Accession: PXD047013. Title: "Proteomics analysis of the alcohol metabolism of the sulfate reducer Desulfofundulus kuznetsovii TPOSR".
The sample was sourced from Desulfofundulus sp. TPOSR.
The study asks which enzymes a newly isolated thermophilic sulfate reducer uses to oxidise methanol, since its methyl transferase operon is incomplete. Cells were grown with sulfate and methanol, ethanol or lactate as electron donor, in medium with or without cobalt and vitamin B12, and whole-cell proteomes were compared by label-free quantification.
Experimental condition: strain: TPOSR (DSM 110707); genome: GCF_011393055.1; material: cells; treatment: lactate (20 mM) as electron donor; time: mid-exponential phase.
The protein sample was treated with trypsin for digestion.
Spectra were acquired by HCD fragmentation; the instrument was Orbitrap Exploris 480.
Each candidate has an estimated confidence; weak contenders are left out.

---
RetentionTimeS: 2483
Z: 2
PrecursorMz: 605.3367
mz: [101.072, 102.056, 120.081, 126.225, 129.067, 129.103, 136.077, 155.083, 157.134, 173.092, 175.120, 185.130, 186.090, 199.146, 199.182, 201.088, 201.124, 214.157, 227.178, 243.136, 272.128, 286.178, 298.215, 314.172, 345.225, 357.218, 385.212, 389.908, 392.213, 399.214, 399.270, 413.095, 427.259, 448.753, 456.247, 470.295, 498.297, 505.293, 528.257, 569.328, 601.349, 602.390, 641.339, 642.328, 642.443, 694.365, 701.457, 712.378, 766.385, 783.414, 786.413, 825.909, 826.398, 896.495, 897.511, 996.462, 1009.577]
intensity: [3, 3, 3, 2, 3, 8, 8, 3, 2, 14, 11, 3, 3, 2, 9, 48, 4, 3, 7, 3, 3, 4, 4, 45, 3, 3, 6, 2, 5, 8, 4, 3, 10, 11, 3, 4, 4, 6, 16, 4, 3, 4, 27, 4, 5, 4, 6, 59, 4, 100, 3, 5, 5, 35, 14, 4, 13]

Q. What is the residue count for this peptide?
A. Number of residues: 11.

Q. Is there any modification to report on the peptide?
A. No, nothing to report.

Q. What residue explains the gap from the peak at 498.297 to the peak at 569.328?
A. The distance between the peaks is 71.031, which fits the residue mass of alanine (A), 71.037.

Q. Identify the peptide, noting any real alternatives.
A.
#1 AELLAAIESHR - 99%

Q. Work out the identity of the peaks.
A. 102.056 imm(E) | 157.134 internal LA-CO | 173.092 a_2 | 175.120 y_1 | 185.130 internal LA | 199.182 internal LL-CO | 201.088 b_2 | 227.178 internal LL | 243.136 internal EL | 286.178 a_3 | 298.215 internal LLA | 314.172 b_3 | 385.212 internal AAIE | 392.213 y_7++ | 399.214 y_3 | 427.259 b_4 | 448.753 y_8++ | 498.297 b_5 | 505.293 y_9++ | 528.257 y_4 | 569.328 b_6 | 641.339 y_5 | 694.365 y_6-H2O | 712.378 y_6 | 766.385 y_7-NH3 | 783.414 y_7 | 896.495 y_8 | 1009.577 y_9

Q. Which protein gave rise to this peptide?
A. LAO/AO transport system kinase (SAMN02745219_00931, A0A1M6DIX7, Desulfofundulus thermosubterraneus), residues 297 to 307.